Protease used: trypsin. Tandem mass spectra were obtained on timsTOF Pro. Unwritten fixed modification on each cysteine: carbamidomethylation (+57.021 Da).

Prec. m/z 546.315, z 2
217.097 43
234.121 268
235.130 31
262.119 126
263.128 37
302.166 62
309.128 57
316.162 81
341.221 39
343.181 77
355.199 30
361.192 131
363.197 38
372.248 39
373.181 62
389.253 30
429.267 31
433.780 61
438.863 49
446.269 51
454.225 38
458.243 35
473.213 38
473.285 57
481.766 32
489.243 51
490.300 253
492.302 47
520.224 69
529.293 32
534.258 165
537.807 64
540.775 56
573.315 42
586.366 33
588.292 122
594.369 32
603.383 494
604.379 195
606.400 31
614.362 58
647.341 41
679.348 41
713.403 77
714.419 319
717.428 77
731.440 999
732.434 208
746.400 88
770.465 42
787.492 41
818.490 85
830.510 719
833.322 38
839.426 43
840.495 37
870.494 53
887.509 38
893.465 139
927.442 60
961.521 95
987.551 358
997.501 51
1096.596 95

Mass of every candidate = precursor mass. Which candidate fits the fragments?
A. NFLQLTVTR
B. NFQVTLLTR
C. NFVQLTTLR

Answer C: NFVQLTTLR. The matched b and y ions number 3 for A, 5 for B and 8 for C.

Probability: 99%
Ions assigned: y6 at 731.44, y7 at 830.51, y5 at 603.38, y6-17 at 714.42, a2 at 234.12, y4 at 490.30, b3 at 361.19, b2 at 262.12, b3-18 at 343.18, precursor-17^2 at 537.81, b4 at 489.24, int(VQL) at 341.22, y5-17 at 586.37, y3 at 389.25